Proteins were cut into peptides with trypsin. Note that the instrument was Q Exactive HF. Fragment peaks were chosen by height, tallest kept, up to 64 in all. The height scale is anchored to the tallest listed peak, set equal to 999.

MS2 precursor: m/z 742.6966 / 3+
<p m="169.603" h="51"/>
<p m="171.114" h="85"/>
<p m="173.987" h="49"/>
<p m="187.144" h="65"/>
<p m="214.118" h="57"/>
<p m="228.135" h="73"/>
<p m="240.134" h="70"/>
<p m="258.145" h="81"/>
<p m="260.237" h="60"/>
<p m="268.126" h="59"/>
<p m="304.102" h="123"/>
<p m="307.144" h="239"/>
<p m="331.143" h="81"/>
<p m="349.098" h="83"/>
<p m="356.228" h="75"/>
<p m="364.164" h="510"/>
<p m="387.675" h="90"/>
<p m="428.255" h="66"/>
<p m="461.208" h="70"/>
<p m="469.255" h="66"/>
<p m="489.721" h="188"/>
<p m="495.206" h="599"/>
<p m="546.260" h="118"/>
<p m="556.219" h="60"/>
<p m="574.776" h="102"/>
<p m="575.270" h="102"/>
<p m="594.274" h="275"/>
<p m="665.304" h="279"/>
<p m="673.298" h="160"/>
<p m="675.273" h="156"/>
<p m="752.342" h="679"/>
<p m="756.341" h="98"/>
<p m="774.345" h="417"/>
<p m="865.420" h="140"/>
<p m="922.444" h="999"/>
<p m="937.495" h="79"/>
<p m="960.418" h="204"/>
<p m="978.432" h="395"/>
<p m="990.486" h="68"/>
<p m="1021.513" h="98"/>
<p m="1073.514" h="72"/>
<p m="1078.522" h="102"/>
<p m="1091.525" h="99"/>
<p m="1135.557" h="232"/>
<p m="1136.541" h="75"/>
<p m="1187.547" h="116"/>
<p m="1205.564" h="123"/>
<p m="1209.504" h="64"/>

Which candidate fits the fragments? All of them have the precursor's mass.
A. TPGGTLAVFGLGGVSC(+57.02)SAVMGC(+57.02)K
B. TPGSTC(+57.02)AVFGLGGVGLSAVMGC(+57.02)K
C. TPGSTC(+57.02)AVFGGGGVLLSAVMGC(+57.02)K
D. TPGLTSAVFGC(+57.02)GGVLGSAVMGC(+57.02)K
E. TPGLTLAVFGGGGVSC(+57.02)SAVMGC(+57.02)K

B: TPGSTC(+57.02)AVFGLGGVGLSAVMGC(+57.02)K.

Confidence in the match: probable
Peak labels:
a_2+	171.114
GGV internal	214.118
a_3+	228.135
GLS-H2O internal	240.134
GLS internal	258.145
y_2+	307.144
C(+57.02)AV internal	331.143
MGC(+57.02) internal	349.098
y_3+	364.164
y_4+	495.206
y_5+	594.274
y_6+	665.304
b_7+	675.273
y_7+	752.342
b_8-H2O+	756.341
b_8+	774.345
y_8+	865.420
y_9+	922.444
b_10-H2O+	960.418
b_10+	978.432
y_10+	1021.513
b_11-H2O+	1073.514
y_11+	1078.522
b_11+	1091.525
y_12+	1135.557
b_13-H2O+	1187.547
b_13+	1205.564